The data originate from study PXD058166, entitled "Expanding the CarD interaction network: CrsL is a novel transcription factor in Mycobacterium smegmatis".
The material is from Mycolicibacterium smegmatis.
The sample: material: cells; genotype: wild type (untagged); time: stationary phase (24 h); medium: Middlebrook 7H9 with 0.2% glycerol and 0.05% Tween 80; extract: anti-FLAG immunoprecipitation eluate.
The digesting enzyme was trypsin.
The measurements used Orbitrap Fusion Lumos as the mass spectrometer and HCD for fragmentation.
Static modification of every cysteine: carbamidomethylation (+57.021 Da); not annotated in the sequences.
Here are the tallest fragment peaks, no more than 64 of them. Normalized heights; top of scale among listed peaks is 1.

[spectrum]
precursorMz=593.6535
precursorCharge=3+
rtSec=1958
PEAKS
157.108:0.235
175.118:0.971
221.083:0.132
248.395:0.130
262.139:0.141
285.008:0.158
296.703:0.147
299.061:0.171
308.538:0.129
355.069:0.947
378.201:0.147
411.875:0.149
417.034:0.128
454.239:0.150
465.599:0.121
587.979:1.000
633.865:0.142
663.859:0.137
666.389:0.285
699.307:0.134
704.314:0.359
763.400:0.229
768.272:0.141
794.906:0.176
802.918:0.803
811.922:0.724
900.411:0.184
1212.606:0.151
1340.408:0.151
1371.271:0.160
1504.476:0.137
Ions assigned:
175.118	y1+ +R
704.314	y5+
763.400	y13++
811.922	y14++ +P
454.239	b4+
666.389	b6+ +VI
802.918	b14++
157.108	y1-H2O+
900.411	y7-NH3+
587.979	parent-NH3+++
Top hit: RPAEVIPVGRPWMDR
Conf.: good, 90%
Elemental formula: C79H127N25O20S | Monoisotopic mass: 1777.9410 Da | Mass error: -1.3 ppm | Explained intensity: 56%